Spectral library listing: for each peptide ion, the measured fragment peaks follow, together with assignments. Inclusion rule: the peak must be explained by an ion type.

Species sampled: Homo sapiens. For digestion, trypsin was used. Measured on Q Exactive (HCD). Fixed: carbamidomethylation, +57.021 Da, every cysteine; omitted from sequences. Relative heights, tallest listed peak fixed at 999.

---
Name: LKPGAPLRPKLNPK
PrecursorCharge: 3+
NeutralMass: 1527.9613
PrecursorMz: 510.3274
mass: [127.087, 129.102, 130.086, 147.113, 155.081, 225.159, 226.118, 226.154, 242.186, 244.165, 341.180, 358.207, 429.934, 456.789, 531.841, 567.362, 587.361, 592.357, 595.871, 635.887, 644.397, 696.441, 902.591, 930.584, 1062.674, 1190.730]
height: [17, 999, 22, 50, 64, 18, 61, 57, 72, 184, 15, 25, 103, 15, 50, 22, 19, 25, 78, 118, 706, 18, 22, 40, 31, 12]
assignment: ["int PG-CO", "y1-H2O", "y1-NH3", "y1", "int PG", "b2-NH3", "int PGA", "y2-H2O", "b2", "y2", "y3-NH3", "y3", "y12^3", "b9-H2O^2", "y9^2", "y10^2", "y11-NH3^2", "int PGAPLR", "y11^2", "y12-NH3^2", "y12^2", "y6", "a9", "b9", "y9", "y11"]
Confidence in the match: 0.99

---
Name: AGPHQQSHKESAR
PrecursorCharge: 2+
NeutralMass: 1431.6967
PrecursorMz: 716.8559
mass: [110.072, 157.109, 175.119, 207.124, 208.108, 226.119, 235.119, 246.156, 292.138, 333.187, 335.182, 345.166, 363.177, 462.230, 474.206, 491.235, 526.766, 527.259, 535.770, 590.324, 601.283, 602.271, 604.298, 619.293, 643.820, 644.315, 652.825, 672.821, 678.327, 681.335, 688.315, 706.325, 707.850, 708.344, 727.382, 814.416, 843.387, 924.455, 925.456, 942.473, 971.474, 1052.516, 1053.510, 1070.532, 1082.508, 1100.519, 1207.595, 1258.581]
height: [77, 35, 267, 108, 167, 61, 209, 53, 37, 350, 316, 37, 418, 263, 67, 391, 47, 113, 109, 234, 35, 96, 273, 185, 81, 144, 999, 89, 43, 374, 40, 66, 363, 809, 245, 536, 105, 70, 99, 735, 160, 72, 137, 794, 92, 59, 390, 77]
assignment: ["immonium H", "y1-H2O", "y1", "int PH-CO", "b3-H2O", "b3", "int PH", "y2", "int GPH", "y3", "a4", "b4-H2O", "b4", "y4", "b5-NH3", "b5", "y9-H2O^2", "y9-NH3^2", "y9^2", "y5", "b6-H2O", "b6-NH3", "y10^2", "b6", "y11-H2O^2", "y11-NH3^2", "y11^2", "y12-NH3^2", "a7", "y12^2", "b7-H2O", "b7", "prec-H2O^2", "prec-NH3^2", "y6", "y7", "b8", "y8-H2O", "y8-NH3", "y8", "b9", "y9-H2O", "y9-NH3", "y9", "b10-H2O", "b10", "y10", "b12"]
Confidence in the match: 0.99

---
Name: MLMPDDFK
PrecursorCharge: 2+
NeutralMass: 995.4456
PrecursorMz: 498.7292
mass: [70.066, 84.081, 86.097, 88.040, 104.053, 120.081, 129.102, 130.086, 147.113, 217.137, 245.131, 294.181, 328.114, 409.208, 459.152, 475.180, 621.286, 752.322, 865.407]
height: [256, 188, 999, 26, 221, 512, 210, 71, 122, 463, 174, 116, 92, 44, 31, 40, 244, 120, 33]
assignment: ["immonium P", "immonium K-NH3", "immonium L/I", "immonium D", "immonium M", "immonium F", "y1-H2O", "y1-NH3", "y1", "a2", "b2", "y2", "int PDD", "y3", "int MPDD", "int PDDF", "y5", "y6", "y7"]
Confidence in the match: 0.99

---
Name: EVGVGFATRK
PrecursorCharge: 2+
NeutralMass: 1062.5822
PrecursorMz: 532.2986
mass: [74.061, 84.045, 84.081, 102.055, 112.087, 120.081, 129.102, 130.086, 147.113, 157.097, 201.123, 211.108, 229.117, 268.128, 286.140, 340.198, 367.196, 404.259, 418.243, 467.779, 475.300, 523.294, 622.370, 662.369, 679.388, 778.461, 835.479]
height: [81, 159, 399, 137, 58, 330, 706, 147, 215, 79, 751, 193, 146, 110, 162, 156, 61, 73, 207, 66, 216, 220, 164, 53, 999, 75, 584]
assignment: ["immonium T", "immonium E-H2O", "immonium K-NH3", "a1", "immonium R-NH3", "immonium F", "y1-H2O", "y1-NH3", "y1", "int VG", "a2", "b2-H2O", "b2", "b3-H2O", "b3", "y6^2", "b4-H2O", "y3", "y8^2", "y9^2", "y4", "prec-H2O^2", "y5", "y6-NH3", "y6", "y7", "y8"]
Confidence in the match: 0.99

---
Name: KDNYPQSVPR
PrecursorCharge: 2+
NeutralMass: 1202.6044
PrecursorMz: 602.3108
mass: [84.045, 84.081, 101.071, 101.108, 175.119, 226.118, 244.129, 255.144, 272.172, 313.150, 341.145, 458.270, 476.217, 493.241, 504.209, 521.235, 586.333, 593.301, 593.792, 683.383, 846.447, 960.488, 1075.516]
height: [111, 852, 82, 70, 132, 138, 108, 68, 172, 68, 105, 72, 79, 125, 138, 84, 71, 61, 151, 999, 176, 324, 410]
assignment: ["immonium Q-NH3", "immonium K-NH3", "immonium Q", "a1", "y1", "b2-H2O", "b2", "y2-NH3", "y2", "int PQS", "b3-NH3", "y4", "int YPQS", "a4", "b4-NH3", "b4", "y5", "prec-H2O^2", "prec-NH3^2", "y6", "y7", "y8", "y9"]
Confidence in the match: 0.99